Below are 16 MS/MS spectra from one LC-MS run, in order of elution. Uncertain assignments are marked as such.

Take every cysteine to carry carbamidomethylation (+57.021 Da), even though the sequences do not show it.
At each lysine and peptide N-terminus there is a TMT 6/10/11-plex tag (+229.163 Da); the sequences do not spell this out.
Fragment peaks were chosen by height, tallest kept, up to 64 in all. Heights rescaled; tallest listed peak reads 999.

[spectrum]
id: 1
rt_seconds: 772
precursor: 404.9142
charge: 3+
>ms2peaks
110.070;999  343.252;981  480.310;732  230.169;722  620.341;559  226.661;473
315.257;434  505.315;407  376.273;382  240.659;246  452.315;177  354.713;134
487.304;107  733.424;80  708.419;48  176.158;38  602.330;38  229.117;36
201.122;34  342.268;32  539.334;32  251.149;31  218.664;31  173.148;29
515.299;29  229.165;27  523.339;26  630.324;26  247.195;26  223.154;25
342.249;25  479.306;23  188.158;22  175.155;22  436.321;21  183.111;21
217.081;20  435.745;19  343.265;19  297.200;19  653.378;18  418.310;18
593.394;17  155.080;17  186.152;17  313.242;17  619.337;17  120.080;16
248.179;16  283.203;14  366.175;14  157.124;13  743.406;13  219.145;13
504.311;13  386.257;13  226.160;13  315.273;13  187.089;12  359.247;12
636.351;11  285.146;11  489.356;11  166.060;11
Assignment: LPNGPEK, about even
Fragment assignments:
intact tag 230.169
a1 315.257
b1 343.252
y1-NH3 359.247
internal PNGP 366.175
y1 376.273
y6++ 435.745
y2-H2O 487.304
y2 505.315
b5 708.419

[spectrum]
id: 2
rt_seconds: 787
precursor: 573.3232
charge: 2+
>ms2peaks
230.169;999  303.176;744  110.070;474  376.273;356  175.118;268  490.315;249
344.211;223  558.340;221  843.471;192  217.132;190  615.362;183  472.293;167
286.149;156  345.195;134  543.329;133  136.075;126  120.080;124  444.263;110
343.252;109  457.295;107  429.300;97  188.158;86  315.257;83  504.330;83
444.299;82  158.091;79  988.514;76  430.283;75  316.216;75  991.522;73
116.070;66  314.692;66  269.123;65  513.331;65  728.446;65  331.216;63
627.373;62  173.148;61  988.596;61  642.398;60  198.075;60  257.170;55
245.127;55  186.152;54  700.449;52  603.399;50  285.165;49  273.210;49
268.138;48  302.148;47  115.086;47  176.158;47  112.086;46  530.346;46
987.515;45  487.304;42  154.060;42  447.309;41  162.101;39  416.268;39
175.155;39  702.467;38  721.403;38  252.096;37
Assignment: NLTGLN(deam)QR, almost certain
Explained intensity: 46%
Bond coverage: 7 of 7
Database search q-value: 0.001
Stretches of unproven order: none
Fragment assignments:
immonium R-NH3 112.086
y1-NH3 158.091
y1 175.118
intact tag 230.169
y2-H2O 285.165
y2-NH3 286.149
y2 303.176
a1 316.216
b1 344.211
a2 429.300
b2 457.295
a3 530.346
b3 558.340
b4 615.362
a5 700.449
b5 728.446
b6 843.471

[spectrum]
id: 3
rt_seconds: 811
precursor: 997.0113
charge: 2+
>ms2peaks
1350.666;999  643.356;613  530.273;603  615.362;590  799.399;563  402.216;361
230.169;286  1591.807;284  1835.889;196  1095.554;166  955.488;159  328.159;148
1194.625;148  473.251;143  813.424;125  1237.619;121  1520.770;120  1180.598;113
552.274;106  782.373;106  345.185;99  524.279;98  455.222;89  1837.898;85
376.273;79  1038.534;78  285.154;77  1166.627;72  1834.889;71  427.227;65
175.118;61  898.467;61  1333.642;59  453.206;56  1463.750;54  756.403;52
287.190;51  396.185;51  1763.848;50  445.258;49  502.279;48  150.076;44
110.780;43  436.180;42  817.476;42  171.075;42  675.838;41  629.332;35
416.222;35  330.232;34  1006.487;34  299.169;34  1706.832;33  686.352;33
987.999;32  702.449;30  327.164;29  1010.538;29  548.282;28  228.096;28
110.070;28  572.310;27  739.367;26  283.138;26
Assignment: GDAGLP(ox)GPQGVP(ox)GGVGSPGR, more likely than not; or GDAGLP(ox)GPQGVPGGVGSP(ox)GR, less likely
Fragment assignments, taking the likeliest candidate:
internal P(ox)G 171.075
y1 175.118
internal P(ox)GG 228.096
intact tag 230.169
internal GPQ 283.138
internal QGV 285.154
b1 287.190
internal GVP(ox)G 327.164
internal P(ox)GPQ 396.185
b2 402.216
y4 416.222
a3 445.258
internal P(ox)GPQG 453.206
b3 473.251
a4 502.279
b4 530.273
internal P(ox)GPQGV 552.274
y6 572.310
a5 615.362
y7 629.332
b5 643.356
y15++ 675.838
y8 686.352
b6 756.403
y9-NH3 782.373
y9 799.399
b7 813.424
y10 898.467
y11 955.488
parent-H2O++ 987.999
a9 1010.538
b9 1038.534
b10 1095.554
a11 1166.627
y13 1180.598
b11 1194.625
y14 1237.619
y15-NH3 1333.642
y15 1350.666
y16 1463.750
b15 1520.770
y18 1591.807
y19 1706.832

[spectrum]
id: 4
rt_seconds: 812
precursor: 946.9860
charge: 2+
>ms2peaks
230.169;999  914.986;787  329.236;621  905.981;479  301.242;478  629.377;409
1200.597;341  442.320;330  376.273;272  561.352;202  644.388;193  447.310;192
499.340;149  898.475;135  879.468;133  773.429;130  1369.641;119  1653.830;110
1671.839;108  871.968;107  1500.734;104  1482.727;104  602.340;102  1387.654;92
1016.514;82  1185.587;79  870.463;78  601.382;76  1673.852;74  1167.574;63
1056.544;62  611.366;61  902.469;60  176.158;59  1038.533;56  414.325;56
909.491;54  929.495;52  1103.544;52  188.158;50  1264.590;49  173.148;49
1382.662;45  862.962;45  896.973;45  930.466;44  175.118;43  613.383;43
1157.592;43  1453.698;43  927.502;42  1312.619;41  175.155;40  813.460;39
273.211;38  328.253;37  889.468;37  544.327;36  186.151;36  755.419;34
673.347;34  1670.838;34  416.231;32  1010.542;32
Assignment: unidentified

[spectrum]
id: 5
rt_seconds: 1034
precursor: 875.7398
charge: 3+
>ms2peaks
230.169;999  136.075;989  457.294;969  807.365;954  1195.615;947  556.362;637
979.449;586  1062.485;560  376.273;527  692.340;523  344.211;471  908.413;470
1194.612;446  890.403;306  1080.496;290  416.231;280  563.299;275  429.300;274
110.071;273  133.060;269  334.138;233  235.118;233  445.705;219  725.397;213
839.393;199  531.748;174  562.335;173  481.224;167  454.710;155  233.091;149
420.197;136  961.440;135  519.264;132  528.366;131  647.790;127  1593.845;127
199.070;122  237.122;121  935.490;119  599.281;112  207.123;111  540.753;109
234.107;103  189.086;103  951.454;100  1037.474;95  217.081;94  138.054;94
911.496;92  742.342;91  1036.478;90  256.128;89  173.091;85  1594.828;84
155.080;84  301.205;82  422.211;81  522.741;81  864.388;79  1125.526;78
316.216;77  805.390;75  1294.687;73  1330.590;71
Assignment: ADFEDTATYSAVATNPHGQVSTN, almost certain
Explained intensity: 54%
Bond coverage: 14 of 22
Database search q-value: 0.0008
Stretches of unproven order: Y9-S10, A11-V12, A13-N15, H17-S21
Fragment assignments:
immonium H 110.071
y1 133.060
immonium Y 136.075
internal TA-H2O 155.080
internal TA 173.091
internal ST 189.086
internal PH-CO 207.123
y2-NH3 217.081
intact tag 230.169
y2 234.107
internal PH 235.118
b1 301.205
b2 416.231
y8++ 420.197
internal HGQV 422.211
internal PHGQV 519.264
b3 563.299
b4 692.340
y7 742.342
b5 807.365
y8 839.393
b6-H2O 890.403
b6 908.413
a7 951.454
b7-H2O 961.440
b7 979.449
y10-H2O 1036.478
y10-H2O 13C 1037.474
b8-H2O 1062.485
b8 1080.496
y11 1125.526
b10 1330.590

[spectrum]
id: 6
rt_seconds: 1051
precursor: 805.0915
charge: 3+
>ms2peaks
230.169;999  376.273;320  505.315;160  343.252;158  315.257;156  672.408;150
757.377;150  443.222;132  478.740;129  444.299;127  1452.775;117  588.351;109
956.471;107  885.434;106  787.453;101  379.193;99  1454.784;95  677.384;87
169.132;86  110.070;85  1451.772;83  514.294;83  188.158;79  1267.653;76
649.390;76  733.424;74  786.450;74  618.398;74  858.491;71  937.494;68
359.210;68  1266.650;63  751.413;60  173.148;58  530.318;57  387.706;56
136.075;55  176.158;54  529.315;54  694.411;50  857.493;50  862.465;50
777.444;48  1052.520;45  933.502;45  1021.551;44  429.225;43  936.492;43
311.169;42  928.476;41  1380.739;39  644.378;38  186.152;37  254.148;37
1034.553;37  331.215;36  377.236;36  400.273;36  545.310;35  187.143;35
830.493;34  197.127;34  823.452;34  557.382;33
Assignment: FHQDQAPVGGLTAEDIEK, almost certain
Explained intensity: 49%
Bond coverage: 12 of 17
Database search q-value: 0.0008
Stretches of unproven order: Q3-D4, P7-L11
Fragment assignments:
immonium H 110.070
intact tag 230.169
internal PVG 254.148
internal PVGG 311.169
y1 376.273
b1 377.236
b4++ 379.193
b5++ 443.222
b6++ 478.740
y2 505.315
b2 514.294
y3 618.398
y4 733.424
b4 757.377
y5 862.465
b5 885.434
a6 928.476
y6 933.502
b6 956.471
y7 1034.553

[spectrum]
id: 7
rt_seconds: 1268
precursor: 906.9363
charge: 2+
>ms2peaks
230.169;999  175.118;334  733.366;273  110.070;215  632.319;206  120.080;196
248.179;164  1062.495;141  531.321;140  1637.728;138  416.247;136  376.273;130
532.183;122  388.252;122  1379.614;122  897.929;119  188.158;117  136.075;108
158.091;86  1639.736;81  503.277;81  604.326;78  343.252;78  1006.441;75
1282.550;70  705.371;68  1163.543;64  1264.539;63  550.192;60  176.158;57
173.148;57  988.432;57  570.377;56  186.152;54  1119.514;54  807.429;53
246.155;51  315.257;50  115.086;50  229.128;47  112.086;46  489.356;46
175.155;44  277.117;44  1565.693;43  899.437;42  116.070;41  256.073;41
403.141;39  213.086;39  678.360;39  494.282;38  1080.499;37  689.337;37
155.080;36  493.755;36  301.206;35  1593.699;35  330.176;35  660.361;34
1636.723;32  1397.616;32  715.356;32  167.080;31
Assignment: WSETP(ox)CFEIATAR, highly likely
Explained intensity: 64%
Bond coverage: 9 of 12
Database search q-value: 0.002
Stretches of unproven order: P5-C6, I9-T11
Fragment assignments:
immonium R-NH3 112.086
immonium F 120.080
y1-NH3 158.091
y1 175.118
y2-NH3 229.128
intact tag 230.169
y2 246.155
internal FE 277.117
y3-NH3 330.176
a1 388.252
b1 416.247
b2 503.277
y5 531.321
internal P(ox)CFE 550.192
a3 604.326
b3 632.319
y6 660.361
a4 705.371
b4-H2O 715.356
b4 733.366
y7 807.429
parent-H2O++ 897.929
b6-H2O 988.432
b6 1006.441
y9-H2O 1062.495
y9 1080.499
y10-H2O 1163.543
b8-H2O 1264.539
b8 1282.550
y12-H2O 1379.614
y12 1397.616

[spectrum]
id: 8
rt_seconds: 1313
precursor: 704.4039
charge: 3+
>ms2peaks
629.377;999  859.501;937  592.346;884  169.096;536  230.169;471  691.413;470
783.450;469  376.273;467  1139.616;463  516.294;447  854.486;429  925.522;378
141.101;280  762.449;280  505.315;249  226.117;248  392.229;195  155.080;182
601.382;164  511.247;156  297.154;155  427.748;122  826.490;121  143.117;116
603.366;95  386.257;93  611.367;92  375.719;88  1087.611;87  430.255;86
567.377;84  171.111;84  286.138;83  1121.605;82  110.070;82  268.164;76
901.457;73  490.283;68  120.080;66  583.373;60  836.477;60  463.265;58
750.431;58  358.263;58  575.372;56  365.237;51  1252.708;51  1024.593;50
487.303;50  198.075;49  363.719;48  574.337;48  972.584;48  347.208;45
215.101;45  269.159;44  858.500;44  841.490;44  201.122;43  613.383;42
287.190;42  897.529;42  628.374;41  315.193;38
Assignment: unassigned

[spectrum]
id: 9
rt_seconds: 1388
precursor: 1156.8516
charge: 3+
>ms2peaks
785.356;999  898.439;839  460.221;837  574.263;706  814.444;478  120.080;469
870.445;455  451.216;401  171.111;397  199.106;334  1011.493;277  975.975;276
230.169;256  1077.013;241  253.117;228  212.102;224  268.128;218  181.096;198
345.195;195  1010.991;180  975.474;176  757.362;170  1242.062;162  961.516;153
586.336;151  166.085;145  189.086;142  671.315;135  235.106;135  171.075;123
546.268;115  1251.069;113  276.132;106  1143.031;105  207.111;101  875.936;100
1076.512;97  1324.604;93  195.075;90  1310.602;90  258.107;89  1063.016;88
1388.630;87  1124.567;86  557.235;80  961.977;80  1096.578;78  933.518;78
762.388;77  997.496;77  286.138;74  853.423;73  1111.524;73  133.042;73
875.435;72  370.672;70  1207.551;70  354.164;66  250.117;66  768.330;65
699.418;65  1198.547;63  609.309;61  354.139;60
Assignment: DDNPNLPPFQRPEAEAMCTSFQENPTSF, almost certain
Explained intensity: 80%
Bond coverage: 15 of 27
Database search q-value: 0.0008
Stretches of unproven order: P7-R11, P12-E13, A14-E15, C18-N24
Fragment assignments:
immonium F 120.080
immonium C(cam) 133.042
y1 166.085
internal TS-H2O 171.075
internal PT-CO 171.111
internal PT-H2O 181.096
internal TS 189.086
internal PT 199.106
internal NP 212.102
intact tag 230.169
y2-H2O 235.106
y2 253.117
internal QE 258.107
internal PTS-H2O 268.128
internal FQ 276.132
internal PTS 286.138
b1 345.195
y3 354.164
y4 451.216
b2 460.221
a3 546.268
b3-NH3 557.235
b3 574.263
b4 671.315
a5 757.362
b11++ 762.388
b5-NH3 768.330
b5 785.356
a6 870.445
b13++ 875.435
b13++ 13C 875.936
b6 898.439
b15++ 975.474
b15++ 13C 975.975
b16++ 1010.991
b16++ 13C 1011.493
b17++ 1076.512
b17++ 13C 1077.013
b19-NH3++ 1198.547
b20-NH3++ 1242.062

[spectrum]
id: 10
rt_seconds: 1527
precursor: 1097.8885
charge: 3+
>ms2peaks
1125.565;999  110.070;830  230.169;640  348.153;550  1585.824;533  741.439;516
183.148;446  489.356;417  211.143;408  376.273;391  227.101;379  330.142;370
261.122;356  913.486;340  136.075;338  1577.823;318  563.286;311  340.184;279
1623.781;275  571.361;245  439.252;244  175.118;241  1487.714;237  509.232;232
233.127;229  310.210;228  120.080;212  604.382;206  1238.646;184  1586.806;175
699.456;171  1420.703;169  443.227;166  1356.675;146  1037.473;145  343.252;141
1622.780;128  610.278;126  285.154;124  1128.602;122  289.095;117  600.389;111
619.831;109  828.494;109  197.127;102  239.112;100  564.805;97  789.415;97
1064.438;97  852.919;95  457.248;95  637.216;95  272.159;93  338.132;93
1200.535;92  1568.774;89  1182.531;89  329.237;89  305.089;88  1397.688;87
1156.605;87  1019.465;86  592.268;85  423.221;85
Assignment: VTGLVEGNEYEFHVMAENAAGVGPASGISR picked at isotope +1, highly likely
Explained intensity: 26%
Bond coverage: 11 of 29
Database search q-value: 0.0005
Stretches of unproven order: T2-L4, G7-E9, Y10-E11, F12-H13, A16-E17, N18-S29
Fragment assignments:
immonium H 110.070
immonium F 120.080
immonium Y 136.075
y1 175.118
intact tag 230.169
internal TGL 272.159
internal AGVG 285.154
b1 329.237
b4 600.389
b5 699.456
b6 828.494
b13++ 852.919
b9 1128.602
y13 1156.605
y15 1356.675
b11 1420.703
y16 1487.714
y17-H2O 1568.774

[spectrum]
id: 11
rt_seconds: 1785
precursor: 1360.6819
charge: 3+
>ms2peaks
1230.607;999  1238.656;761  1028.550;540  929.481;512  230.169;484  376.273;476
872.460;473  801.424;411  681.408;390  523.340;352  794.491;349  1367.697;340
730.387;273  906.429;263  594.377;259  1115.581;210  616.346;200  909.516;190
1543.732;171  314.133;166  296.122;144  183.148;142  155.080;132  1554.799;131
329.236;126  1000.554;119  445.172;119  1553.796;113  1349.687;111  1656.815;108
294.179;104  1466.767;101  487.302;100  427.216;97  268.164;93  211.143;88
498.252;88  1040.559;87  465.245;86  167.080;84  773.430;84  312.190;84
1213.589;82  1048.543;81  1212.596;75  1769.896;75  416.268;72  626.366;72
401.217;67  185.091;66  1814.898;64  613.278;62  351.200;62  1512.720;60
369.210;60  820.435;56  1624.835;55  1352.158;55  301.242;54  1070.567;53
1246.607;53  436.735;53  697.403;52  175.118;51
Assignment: VSAENAAGVSDPSEILGP(ox)LTADDASVEPTMDLSAFK picked at isotope +1, almost certain
Explained intensity: 83%
Bond coverage: 26 of 35
Stretches of unproven order: P12-E14, G17-D23, P28-T29
Fragment assignments:
internal PS-H2O 167.080
internal PS 185.091
intact tag 230.169
internal PSE-H2O 296.122
a1 301.242
internal PSE 314.133
b1 329.236
y1 376.273
b2 416.268
internal PSEI 427.216
internal PTMD 445.172
b3 487.302
y2 523.340
y3 594.377
b4 616.346
y4 681.408
b5 730.387
a6 773.430
y5 794.491
b6 801.424
b7 872.460
y6 909.516
b8 929.481
a9 1000.554
b9 1028.550
y7 1040.559
b10 1115.581
b11-H2O 1212.596
b11-NH3 1213.589
b11 1230.607
y9 1238.656
y10-H2O 1349.687
y10 1367.697
y11 1466.767
b14 1543.732
y12 1553.796
y12 13C 1554.799
y13 1624.835
b15 1656.815
b16 1769.896

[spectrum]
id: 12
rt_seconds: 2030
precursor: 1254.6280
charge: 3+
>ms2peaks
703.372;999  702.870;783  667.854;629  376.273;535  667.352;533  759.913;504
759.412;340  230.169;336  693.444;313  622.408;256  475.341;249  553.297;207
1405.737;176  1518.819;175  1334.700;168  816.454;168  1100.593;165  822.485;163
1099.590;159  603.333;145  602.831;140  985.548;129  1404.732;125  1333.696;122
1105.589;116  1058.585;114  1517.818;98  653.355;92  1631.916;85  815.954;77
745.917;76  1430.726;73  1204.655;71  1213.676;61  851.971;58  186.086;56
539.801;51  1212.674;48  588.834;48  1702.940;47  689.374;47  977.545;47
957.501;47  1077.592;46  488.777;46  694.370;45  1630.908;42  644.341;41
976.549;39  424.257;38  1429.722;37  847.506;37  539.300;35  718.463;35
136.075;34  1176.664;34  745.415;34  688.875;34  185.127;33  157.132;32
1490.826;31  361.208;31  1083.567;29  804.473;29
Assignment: MKEEEVEALLAGQEDSN(deam)GCINYEAFVK, about even; or MKEEEVEALLAGQEDSNGCINYEAFVK picked at isotope +1, about even; or MKEEEVEALLAGQ(deam)EDSNGCINYEAFVK, less likely
Fragment assignments, taking the likeliest candidate:
immonium Y 136.075
internal AL-CO 157.132
internal AL 185.127
internal GQ 186.086
intact tag 230.169
b1 361.208
y1 376.273
b3++ 424.257
y2 475.341
b4++ 488.777
b5++ 553.297
b6++ 602.831
b6++ 13C 603.333
y3 622.408
b7++ 667.352
b7++ 13C 667.854
y4 693.444
b8++ 702.870
b8++ 13C 703.372
b2 718.463
b9++ 759.412
b9++ 13C 759.913
y5-H2O 804.473
b10++ 815.954
y5 822.485
b3 847.506
b4 976.549
b4 13C 977.545
y6 985.548
a5 1077.592
y7 1099.590
y7 13C 1100.593
b5 1105.589
a6 1176.664
b6 1204.655
y8 1212.674
y8 13C 1213.676
b7 1333.696
b7 13C 1334.700
b8 1404.732
b8 13C 1405.737
y10 1429.722
b9 1517.818
b9 13C 1518.819
b10 1630.908

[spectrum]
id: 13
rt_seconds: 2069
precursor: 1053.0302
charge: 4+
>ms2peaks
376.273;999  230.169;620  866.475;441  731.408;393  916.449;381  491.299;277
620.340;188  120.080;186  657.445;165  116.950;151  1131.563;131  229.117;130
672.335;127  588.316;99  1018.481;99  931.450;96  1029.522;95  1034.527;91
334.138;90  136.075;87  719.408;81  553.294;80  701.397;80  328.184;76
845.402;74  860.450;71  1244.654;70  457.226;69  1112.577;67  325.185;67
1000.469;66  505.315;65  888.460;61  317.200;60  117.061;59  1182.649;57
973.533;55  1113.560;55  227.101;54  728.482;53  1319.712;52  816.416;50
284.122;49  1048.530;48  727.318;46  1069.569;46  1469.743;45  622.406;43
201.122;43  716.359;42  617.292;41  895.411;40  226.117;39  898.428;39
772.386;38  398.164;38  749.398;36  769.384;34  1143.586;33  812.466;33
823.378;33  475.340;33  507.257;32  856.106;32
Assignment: SPEEPFPVQLDLTTN(deam)PQGDTLDVSFLYLEPEEK picked at isotope +2, about even; or SPEEPFPVQ(deam)LDLTTNPQGDTLDVSFLYLEPEEK picked at isotope +2, about even; or SPEEPFPVQLDLTTNPQ(deam)GDTLDVSFLYLEPEEK picked at isotope +2, less likely
Fragment assignments, taking the likeliest candidate:
immonium F 120.080
immonium Y 136.075
intact tag 230.169
b1 317.200
internal PVQ 325.185
internal LDV 328.184
y1 376.273
internal N(deam)PQG 398.164
y2 505.315
internal PVQLD 553.294
b4 672.335
y4 731.408
b5 769.384
y5 860.450
a6 888.460
b6 916.449
y6 973.533
b8 1112.577

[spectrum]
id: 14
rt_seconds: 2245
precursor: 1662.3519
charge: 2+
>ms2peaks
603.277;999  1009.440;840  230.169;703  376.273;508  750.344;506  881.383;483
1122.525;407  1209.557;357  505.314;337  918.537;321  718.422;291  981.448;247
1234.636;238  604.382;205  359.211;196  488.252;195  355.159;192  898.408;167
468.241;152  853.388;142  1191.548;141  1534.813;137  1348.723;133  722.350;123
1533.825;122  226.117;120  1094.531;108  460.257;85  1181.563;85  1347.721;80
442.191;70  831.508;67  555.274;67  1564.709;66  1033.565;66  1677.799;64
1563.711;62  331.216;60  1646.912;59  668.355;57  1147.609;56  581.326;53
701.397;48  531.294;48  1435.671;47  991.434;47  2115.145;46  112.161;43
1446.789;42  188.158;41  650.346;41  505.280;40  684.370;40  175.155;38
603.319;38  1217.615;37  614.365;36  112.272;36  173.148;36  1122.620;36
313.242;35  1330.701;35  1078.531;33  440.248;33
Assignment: EEDFMQLSPQELISVISNDSLNVEK picked at isotope +1, highly likely; or EEDFMQLSPQ(deam)ELISVISNDSLNVEK, less likely
Explained intensity: 89%
Bond coverage: 22 of 24
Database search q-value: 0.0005
Stretches of unproven order: P9-E11
Fragment assignments, taking the likeliest candidate:
internal PQ 226.117
intact tag 230.169
a1 331.216
internal PQE 355.159
b1 359.211
y1 376.273
internal SPQE 442.191
a2 460.257
internal PQEL 468.241
b2 488.252
y2 505.314
internal PQELI 581.326
b3 603.277
y3 604.382
internal PQELIS 668.355
y4-NH3 701.397
y4 718.422
a4 722.350
b4 750.344
y5 831.508
a5 853.388
b5 881.383
y6 918.537
a6 981.448
b6-H2O 991.434
b6 1009.440
y7 1033.565
a7 1094.531
b7 1122.525
y8 1147.609
a8 1181.563
b8-H2O 1191.548
b8 1209.557
y9-NH3 1217.615
y9 1234.636
y10-NH3 1330.701
y10 1347.721
y10 13C 1348.723
y11 1446.789
y12 1533.825
b11 1563.711
b11 13C 1564.709
y13 1646.912

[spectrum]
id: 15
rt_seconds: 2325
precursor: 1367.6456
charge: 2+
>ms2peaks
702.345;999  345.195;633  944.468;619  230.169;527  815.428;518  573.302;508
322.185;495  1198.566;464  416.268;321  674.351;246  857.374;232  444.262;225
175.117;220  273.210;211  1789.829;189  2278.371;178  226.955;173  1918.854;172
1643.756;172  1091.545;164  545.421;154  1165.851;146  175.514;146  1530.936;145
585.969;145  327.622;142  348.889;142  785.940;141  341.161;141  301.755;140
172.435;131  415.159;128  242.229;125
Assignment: DVEELEFTVEDLVEGGEYEFR picked at isotope +1, almost certain
Explained intensity: 72%
Bond coverage: 11 of 20
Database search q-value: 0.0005
Stretches of unproven order: T8-D11, L12-E14, G15-E19
Fragment assignments:
y1 175.117
intact tag 230.169
y2 322.185
b1 345.195
a2 416.268
b2 444.262
b3 573.302
a4 674.351
b4 702.345
b5 815.428
y7 857.374
b6 944.468
b7 1091.545
y10 1198.566
y15 1789.829
y16 1918.854

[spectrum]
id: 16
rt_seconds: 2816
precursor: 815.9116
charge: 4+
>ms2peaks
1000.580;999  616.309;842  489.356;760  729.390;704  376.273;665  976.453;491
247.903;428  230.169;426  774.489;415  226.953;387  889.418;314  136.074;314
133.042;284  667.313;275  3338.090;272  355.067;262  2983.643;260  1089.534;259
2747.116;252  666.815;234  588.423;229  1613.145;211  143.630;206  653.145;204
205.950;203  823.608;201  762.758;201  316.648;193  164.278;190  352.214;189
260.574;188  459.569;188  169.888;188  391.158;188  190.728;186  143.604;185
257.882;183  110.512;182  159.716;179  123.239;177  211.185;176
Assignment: VDGDICSLNEFSITGSTYAPEGEVLK picked at isotope +1, highly likely
Explained intensity: 53%
Bond coverage: 10 of 25
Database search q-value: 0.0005
Stretches of unproven order: V1-D4, N9-A19, P20-E21, G22-E23
Fragment assignments:
immonium C(cam) 133.042
immonium Y 136.074
intact tag 230.169
y1 376.273
internal NEF 391.158
y2 489.356
y3 588.423
b4 616.309
b5 729.390
y5 774.489
b6 889.418
b7 976.453
y7 1000.580
b8 1089.534

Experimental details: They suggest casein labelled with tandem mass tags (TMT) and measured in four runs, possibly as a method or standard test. Digestion of the proteins employed trypsin. The experiment used HCD for fragmentation.